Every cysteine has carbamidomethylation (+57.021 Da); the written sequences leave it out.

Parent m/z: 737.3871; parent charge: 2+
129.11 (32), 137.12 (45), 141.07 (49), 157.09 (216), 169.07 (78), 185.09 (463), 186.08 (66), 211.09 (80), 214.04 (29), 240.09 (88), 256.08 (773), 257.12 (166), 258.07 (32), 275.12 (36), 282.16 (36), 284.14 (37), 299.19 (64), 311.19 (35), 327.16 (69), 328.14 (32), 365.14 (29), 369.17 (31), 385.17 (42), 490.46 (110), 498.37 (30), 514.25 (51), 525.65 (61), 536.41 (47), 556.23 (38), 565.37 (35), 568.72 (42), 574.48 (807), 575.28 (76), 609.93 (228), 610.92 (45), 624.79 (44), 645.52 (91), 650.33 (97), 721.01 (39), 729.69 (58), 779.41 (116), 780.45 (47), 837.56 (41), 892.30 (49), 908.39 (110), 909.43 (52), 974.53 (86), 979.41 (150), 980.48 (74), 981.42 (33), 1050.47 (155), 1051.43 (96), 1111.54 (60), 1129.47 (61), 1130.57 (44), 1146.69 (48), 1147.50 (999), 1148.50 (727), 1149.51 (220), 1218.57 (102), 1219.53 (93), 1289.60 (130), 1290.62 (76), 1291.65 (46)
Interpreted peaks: 385.17 is y3, 514.25 is y4, 650.33 is y5, 779.41 is y6, 908.39 is y7, 979.41 is y8, 490.46 is y8++, 1050.47 is y9, 1147.50 is y10, 574.48 is y10++, 327.16 is b4, 1129.47 is y10-H2O, 157.09 is a2, 299.19 is a4, 185.09 is y1 or b2, 256.08 is y2 or b3, 609.93 is y11++ or b12++, 645.52 is y12++ or b13++, 1218.57 is y11 or b12, 1289.60 is y12 or b13, 780.45 is y6 isotope, 909.43 is y7 isotope, 980.48 is y8 isotope, 1051.43 is y9 isotope, 1148.50 is y10 isotope
Call: ALAAPAAEEK(+8.01)EEAR(+10.01)
Confidence: 99%
Mods: a heavy SILAC label on K10 and a heavy SILAC label on R14 | Formula: C49[13C]12H102N12[15N]6O23 | Theoretical neutral mass: 1472.7590 Da | Mass error: +0.4 ppm | Matched intensity: 72% | Cleavages seen: 8 of 13 | Protein match: Large neutral amino acids transporter small subunit 1 (SLC7A5, Q01650) | Measured neutral mass: 1472.760 Da | Stretches of unproven order: A1-A4, E12-R14

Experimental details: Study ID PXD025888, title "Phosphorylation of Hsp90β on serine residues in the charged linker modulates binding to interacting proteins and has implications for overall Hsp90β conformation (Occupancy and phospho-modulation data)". The sample comes from Homo sapiens. What were the spectra measured on? Orbitrap Fusion. Fragment m/z values are accurate only to about 0.5.